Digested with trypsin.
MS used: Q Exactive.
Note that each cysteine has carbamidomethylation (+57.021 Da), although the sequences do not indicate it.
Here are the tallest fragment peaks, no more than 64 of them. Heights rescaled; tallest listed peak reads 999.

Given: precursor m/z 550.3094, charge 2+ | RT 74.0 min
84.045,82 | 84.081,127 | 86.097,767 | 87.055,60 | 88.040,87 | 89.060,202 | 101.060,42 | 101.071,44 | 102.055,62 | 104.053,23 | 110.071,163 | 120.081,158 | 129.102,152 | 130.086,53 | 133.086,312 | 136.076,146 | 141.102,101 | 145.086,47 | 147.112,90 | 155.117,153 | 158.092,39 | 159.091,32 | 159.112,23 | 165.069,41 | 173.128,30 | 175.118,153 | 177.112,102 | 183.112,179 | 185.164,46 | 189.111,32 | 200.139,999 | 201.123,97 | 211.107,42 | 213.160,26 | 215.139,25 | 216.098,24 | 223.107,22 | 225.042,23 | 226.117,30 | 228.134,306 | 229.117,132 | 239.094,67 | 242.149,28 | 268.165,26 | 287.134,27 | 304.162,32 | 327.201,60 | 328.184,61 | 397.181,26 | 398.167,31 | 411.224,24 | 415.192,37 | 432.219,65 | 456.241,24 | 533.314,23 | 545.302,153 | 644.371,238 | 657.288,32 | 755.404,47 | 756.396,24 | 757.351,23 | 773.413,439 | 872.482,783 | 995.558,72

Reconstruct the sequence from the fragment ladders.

With a charge of 2+, the precursor at m/z 550.3094 amounts to 1098.604 Da as a neutral molecule.

y ions, from the C-terminus, starting at water plus a proton (19.018):
y1 175.118: +156.100 = R
y2 304.162: +129.044 = E
y3 432.219: +128.057 = Q
y4 545.302: +113.083 = L/I
y5 644.371: +99.069 = V
y6 773.413: +129.042 = E
y7 872.482: +99.069 = V
From the end of the y ladder to the whole peptide (MH+): 227.13 = possibly A + R, or L/I + N, or Q + V (order not shown)

b-ion series, N-terminus onward, starting at 1.007 (a proton):
b2 228.134: +227.127 = possibly A + R, or L/I + N, or Q + V (order not shown)
b3 327.201: +99.067 = V
b4 456.241: +129.040 = E

These singly charged ions give only part of the sequence: [gap 227.127]VEVLQER. L = Leu or Ile.

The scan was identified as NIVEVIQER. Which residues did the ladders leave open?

Gap 227.127 -> NI (227.127)
The whole peptide comes to 1098.603 Da, against 1098.604 measured.

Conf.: 0.99
Peak assignments: 84.045 E-H2O immonium; 86.097 L/I immonium; 87.055 a1; 101.071 Q immonium; 102.055 E immonium; 158.092 y1-NH3; 175.118 y1; 185.164 IV-CO internal; 200.139 a2; 201.123 VE-CO internal; 211.107 b2-NH3; 213.160 IV internal; 228.134 b2; 229.117 VE internal; 242.149 IQ internal; 287.134 y2-NH3; 304.162 y2; 327.201 b3; 328.184 VEV internal; 415.192 y3-NH3; 432.219 y3; 456.241 b4; 545.302 y4; 644.371 y5; 755.404 y6-H2O; 773.413 y6; 872.482 y7